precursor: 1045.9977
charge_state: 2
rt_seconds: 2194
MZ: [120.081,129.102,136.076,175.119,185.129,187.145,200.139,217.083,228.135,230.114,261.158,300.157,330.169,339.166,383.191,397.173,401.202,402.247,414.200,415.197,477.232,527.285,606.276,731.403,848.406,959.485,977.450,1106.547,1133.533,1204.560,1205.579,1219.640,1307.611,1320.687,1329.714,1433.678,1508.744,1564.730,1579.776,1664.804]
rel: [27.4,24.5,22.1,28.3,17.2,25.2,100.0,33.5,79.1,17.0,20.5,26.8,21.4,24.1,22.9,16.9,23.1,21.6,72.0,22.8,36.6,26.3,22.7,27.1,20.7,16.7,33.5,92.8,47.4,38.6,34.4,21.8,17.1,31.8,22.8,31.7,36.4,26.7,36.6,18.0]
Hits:
* NIADLMTQAGVEELESENK (near certain, 99%)
Modifications: none
Formula: C86H143N23O35S
Calculated mass: 2089.9838 Da
Precursor mass error: -1.4 ppm
Intensity explained: 55%
Source protein: Heat shock factor-binding protein 1 (HSBP1, O75506)
Observed mass: 2089.981 Da
Fragment ions: 129.102 -> y1-H2O | 185.129 -> internal IA | 200.139 -> a2 | 217.083 -> internal ES | 228.135 -> b2 | 230.114 -> internal TQ | 261.158 -> y2 | 300.157 -> internal IAD | 330.169 -> internal LES | 397.173 -> b4-NH3 | 414.200 -> b4 | 477.232 -> y4 | 527.285 -> b5 | 606.276 -> y5 | 848.406 -> y7 | 977.450 -> y8 | 1133.533 -> y10 | 1204.560 -> y11 | 1433.678 -> y13 | 1564.730 -> y14

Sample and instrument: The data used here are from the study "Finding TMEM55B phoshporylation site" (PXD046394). The sample under study is from Homo sapiens. Sample details: strain: U2OS; material: cells; genotype: TMEM55B wild type-GFP expression (adenovirus); extract: GFP pull-down, gel band, chymotrypsin digest. Precursors were fragmented using HCD; instrument: Orbitrap Fusion Lumos.